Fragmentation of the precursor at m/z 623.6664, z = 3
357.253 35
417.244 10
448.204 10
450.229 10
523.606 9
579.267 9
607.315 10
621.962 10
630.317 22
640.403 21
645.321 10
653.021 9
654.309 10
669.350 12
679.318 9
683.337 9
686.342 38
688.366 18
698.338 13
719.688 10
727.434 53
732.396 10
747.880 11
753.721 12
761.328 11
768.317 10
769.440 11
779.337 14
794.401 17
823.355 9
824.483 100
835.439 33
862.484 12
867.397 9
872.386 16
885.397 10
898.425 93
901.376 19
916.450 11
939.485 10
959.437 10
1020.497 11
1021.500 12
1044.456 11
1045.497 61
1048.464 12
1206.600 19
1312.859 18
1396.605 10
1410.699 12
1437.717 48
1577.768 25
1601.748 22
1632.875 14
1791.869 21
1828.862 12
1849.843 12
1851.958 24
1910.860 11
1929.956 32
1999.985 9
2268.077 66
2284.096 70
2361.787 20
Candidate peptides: {"LRETEGPDFPSPSVPLK": "90%"}
Modifications: none | Protein: Synaptotagmin-like protein 1 (SYTL1, Q8IYJ3)
Fragment annotation:
ion	m/z
y3+	357.25
y6+	640.40
b6+	686.34
b13-H2O++	698.34
y7+	727.43
y8+	824.48
b8+	898.43
b9+	1045.50

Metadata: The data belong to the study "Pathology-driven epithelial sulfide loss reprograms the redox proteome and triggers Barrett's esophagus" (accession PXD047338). Sample: Homo sapiens. The sample: material: esophageal biopsy. Digested with trypsin. Recorded on timsTOF Pro 2.